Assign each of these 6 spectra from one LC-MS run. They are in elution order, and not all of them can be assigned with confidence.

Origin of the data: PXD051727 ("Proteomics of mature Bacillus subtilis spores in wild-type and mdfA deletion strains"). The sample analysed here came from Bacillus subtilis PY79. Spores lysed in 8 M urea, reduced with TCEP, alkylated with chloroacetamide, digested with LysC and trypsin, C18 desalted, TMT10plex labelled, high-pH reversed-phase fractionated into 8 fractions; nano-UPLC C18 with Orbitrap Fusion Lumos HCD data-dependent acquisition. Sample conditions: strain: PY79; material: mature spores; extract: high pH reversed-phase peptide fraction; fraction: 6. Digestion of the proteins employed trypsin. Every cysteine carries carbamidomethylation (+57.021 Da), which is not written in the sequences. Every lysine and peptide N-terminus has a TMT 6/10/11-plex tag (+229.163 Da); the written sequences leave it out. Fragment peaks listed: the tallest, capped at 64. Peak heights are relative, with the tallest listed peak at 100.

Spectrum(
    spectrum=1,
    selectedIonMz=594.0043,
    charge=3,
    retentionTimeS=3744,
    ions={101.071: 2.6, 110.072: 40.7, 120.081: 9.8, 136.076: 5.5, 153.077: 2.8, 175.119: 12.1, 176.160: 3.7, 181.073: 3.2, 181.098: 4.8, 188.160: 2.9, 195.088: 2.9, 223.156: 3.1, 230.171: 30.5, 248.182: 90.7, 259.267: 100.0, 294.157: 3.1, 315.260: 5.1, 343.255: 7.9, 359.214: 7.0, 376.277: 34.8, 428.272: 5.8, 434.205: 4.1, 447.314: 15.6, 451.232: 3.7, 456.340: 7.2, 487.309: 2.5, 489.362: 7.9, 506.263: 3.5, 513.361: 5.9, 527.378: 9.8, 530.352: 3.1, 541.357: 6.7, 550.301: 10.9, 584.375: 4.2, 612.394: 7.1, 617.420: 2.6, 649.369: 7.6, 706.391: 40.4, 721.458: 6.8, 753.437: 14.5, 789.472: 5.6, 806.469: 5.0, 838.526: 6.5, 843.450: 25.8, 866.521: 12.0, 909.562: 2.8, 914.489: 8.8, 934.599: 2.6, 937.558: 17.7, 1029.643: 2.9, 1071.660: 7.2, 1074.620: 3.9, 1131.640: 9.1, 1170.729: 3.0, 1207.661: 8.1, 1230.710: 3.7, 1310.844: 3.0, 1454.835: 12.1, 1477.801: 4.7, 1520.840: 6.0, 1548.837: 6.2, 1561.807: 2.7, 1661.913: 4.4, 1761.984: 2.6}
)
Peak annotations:
- immonium H, 110.072
- immonium F, 120.081
- y1, 175.119
- whole tag, 230.171
- int. HGV, 294.157
- b1, 359.214
- y3-NH3, 434.205
- y3, 451.232
- y4, 550.301
- y5, 649.369
- y6, 706.391
- b5, 753.437
- a6, 838.526
- y7, 843.450
- b6, 866.521
- a7, 909.562
- y8, 914.489
- b7, 937.558
- b8, 1074.620
- b9, 1131.640
- y11, 1207.661
- b10, 1230.710
Putative IDs:
1. ETIPT[-18.0106]IAHGVVFER (0.65)
2. ET[-18.0106]IPTIAHGVVFER (0.20)
3. something unlisted (0.15)

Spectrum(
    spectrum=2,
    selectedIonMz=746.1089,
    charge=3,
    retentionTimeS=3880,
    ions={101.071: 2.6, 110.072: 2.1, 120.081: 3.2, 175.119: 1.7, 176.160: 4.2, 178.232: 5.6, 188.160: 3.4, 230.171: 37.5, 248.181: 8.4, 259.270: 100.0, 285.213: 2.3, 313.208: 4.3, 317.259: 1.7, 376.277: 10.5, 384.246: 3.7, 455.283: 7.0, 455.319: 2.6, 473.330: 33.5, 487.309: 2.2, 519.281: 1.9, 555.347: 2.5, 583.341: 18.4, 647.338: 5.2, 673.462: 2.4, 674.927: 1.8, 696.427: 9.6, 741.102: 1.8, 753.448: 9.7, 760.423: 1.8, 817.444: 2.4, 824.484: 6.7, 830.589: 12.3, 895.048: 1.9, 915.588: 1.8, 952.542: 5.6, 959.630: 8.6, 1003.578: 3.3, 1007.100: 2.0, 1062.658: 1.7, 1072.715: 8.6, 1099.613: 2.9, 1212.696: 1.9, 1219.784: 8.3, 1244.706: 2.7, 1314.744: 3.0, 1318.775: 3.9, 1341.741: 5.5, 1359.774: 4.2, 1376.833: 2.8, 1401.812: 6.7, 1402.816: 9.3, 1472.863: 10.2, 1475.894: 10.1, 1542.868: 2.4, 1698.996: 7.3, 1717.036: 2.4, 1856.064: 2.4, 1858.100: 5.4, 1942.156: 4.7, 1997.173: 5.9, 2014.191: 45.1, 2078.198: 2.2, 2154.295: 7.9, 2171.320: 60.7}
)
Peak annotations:
- immonium Q, 101.071
- immonium F, 120.081
- whole tag, 230.171
- y1, 376.277
- b2-CH4SO, 384.246
- b3-CH4SO, 455.283
- y2-H2O, 455.319
- y2, 473.330
- b3, 519.281
- b4-CH4SO, 583.341
- b4, 647.338
- b5-CH4SO, 696.427
- b6-CH4SO, 753.448
- b5, 760.423
- b6, 817.444
- b7-CH4SO, 824.484
- y3, 830.589
- b8-CH4SO, 952.542
- y4, 959.630
- y5, 1072.715
- b9-CH4SO, 1099.613
- b10-CH4SO, 1212.696
- y6, 1219.784
- b11-CH4SO, 1341.741
- y9, 1475.894
- b12-CH4SO, 1698.996
- y11, 1717.036
Putative IDs:
1. M[+15.9949]AAQIGAQFLEKPK as its M+1 isotope (0.90)

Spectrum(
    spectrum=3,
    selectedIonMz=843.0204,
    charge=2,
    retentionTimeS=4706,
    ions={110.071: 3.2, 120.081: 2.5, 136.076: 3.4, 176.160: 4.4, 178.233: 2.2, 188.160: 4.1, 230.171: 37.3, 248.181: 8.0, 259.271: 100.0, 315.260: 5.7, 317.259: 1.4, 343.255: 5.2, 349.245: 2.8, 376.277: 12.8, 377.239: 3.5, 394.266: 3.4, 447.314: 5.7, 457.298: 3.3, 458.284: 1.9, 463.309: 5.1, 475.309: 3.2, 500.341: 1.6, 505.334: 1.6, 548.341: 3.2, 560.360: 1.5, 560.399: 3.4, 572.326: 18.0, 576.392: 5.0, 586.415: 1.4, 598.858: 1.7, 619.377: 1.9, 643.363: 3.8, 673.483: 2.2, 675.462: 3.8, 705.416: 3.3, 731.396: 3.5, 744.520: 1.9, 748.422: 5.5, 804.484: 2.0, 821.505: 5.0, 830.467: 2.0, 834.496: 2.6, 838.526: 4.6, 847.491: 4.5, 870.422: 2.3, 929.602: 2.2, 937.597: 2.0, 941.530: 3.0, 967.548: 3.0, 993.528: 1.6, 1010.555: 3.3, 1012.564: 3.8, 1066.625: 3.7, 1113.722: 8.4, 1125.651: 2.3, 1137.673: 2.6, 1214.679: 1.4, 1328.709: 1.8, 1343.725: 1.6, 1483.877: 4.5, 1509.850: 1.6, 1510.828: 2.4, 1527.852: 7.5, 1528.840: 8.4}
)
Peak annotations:
- whole tag, 230.171
- a1, 315.260
- b1, 343.255
- y1, 376.277
- y2, 447.314
- b2, 457.298
- y3, 560.399
- b3, 572.326
- b4, 643.363
- y4, 673.483
- y5, 744.520
- y7, 929.602
- b7, 941.530
- b8, 1012.564
- y9, 1113.722
- b9, 1125.651
Putative IDs:
1. INN[+0.9840]ALGQALLAK (0.75)
2. IN[+0.9840]NALGQALLAK (0.20)

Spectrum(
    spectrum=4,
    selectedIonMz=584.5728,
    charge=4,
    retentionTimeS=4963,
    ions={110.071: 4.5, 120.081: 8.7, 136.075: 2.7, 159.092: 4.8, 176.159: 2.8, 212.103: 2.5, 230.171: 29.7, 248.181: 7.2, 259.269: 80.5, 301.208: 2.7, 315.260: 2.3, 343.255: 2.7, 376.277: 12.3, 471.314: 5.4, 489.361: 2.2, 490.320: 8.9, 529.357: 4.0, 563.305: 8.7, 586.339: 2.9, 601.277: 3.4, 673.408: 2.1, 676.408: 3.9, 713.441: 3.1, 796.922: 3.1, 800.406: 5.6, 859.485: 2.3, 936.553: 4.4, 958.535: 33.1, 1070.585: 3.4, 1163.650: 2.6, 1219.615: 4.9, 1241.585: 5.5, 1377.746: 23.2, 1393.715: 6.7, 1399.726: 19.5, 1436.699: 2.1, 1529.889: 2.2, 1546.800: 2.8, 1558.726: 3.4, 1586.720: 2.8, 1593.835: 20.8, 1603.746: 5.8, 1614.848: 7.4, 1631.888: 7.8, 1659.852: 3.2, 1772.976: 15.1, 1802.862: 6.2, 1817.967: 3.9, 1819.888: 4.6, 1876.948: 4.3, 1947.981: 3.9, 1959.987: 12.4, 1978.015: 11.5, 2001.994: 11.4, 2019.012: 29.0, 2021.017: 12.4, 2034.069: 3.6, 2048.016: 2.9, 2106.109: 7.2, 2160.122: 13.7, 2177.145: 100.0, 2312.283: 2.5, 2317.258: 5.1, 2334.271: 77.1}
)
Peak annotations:
- immonium F, 120.081
- immonium W, 159.092
- whole tag, 230.171
- b1, 301.208
- y1, 376.277
- y2, 490.320
- b3, 563.305
- y5, 936.553
- b6, 1163.650
- b8, 1399.726
- y8, 1529.889
- b9, 1546.800
- y10, 1772.976
- b12, 1959.987
Putative IDs:
1. AFDNEKVDFLWNK plus a sodium ion in place of a proton (+21.982 Da), site not determined (0.90)

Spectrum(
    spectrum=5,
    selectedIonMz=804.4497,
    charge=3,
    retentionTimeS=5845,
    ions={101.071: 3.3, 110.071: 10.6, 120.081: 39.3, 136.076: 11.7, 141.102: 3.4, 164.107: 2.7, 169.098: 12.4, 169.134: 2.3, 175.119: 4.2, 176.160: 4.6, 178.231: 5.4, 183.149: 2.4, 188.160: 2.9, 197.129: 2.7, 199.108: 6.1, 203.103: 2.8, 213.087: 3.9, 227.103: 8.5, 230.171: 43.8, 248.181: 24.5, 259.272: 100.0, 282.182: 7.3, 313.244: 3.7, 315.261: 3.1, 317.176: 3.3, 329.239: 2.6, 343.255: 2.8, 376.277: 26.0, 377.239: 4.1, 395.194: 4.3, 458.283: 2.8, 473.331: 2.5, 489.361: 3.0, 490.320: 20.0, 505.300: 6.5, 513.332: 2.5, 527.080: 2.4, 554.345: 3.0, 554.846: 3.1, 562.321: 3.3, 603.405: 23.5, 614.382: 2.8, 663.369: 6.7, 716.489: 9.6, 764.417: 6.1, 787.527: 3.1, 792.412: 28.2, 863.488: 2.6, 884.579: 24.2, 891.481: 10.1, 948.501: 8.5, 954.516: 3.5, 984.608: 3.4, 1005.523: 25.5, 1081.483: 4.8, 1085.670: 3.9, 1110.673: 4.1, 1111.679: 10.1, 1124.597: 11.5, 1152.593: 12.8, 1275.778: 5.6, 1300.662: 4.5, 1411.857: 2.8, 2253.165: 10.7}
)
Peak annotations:
- immonium Q, 101.071
- immonium F, 120.081
- int. PA-CO, 141.102
- int. PA, 169.098
- int. PE-CO, 199.108
- int. PE, 227.103
- whole tag, 230.171
- int. PAI, 282.182
- y1, 376.277
- b1, 377.239
- int. PEPA, 395.194
- y2, 490.320
- b2, 505.300
- b3, 562.321
- y3, 603.405
- b4, 663.369
- y4, 716.489
- a5, 764.417
- y5, 787.527
- b5, 792.412
- a6, 863.488
- y6, 884.579
- b6, 891.481
- b7, 948.501
- b8, 1005.523
- y8, 1110.673
- y8 isotope, 1111.679
- a9, 1124.597
- b9, 1152.593
Putative IDs:
1. FQGTEVGGFFPEPAILNK as its M+2 isotope (0.99)

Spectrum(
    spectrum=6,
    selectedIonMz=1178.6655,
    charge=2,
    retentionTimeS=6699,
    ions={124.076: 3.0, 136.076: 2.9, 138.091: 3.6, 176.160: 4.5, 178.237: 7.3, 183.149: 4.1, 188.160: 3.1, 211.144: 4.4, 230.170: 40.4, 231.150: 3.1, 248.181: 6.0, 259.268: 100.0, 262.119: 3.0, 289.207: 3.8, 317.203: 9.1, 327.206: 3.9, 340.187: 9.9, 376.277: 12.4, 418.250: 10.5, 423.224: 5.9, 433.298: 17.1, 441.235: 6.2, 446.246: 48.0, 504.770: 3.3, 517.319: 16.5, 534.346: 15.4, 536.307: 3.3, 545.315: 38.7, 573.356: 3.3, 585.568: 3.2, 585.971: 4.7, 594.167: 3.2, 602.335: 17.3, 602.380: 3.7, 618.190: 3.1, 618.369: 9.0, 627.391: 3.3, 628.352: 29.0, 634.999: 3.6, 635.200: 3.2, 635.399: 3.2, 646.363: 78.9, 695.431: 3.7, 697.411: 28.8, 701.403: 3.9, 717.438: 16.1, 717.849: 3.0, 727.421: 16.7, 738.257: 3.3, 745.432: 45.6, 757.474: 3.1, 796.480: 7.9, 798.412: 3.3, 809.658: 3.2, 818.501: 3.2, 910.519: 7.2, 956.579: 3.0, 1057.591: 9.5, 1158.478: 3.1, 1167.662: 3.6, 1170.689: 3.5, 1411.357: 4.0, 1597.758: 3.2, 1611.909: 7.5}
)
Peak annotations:
- immonium Y, 136.076
- int. PL-CO, 183.149
- int. PL, 211.144
- whole tag, 230.170
- int. FN, 262.119
- a1, 289.207
- b1, 317.203
- int. PLE, 340.187
- y1, 376.277
- a2, 418.250
- y2, 433.298
- int. PLET, 441.235
- b2, 446.246
- a3, 517.319
- y3, 534.346
- b3, 545.315
- a4, 618.369
- b4-H2O, 628.352
- b4, 646.363
- y4, 697.411
- a5, 717.438
- b5-H2O, 727.421
- b5, 745.432
- y5, 796.480
- y6, 910.519
- y7, 1057.591
Putative IDs:
1. SEVTVPLETLFNVYTGK as its M+1 isotope (0.99)